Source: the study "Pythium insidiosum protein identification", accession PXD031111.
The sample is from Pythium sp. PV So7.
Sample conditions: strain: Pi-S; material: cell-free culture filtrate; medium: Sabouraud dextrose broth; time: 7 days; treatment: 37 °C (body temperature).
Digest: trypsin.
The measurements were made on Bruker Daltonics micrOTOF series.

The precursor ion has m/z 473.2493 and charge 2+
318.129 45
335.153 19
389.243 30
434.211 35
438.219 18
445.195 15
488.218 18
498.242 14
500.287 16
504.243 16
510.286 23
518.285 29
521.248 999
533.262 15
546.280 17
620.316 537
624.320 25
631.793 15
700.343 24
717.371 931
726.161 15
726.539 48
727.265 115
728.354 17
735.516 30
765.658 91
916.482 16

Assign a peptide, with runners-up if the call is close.
DLPVSVC(cam)R
Confidence in the match: very strong

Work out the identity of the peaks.
mz,ion
335.153,y2 +C(cam)R
434.211,y3 +V
521.248,y4 +S
620.316,y5 +V
717.371,y6 +P
318.129,y2-NH3
700.343,y6-NH3

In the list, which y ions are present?
y2, y3, y4, y5 and y6.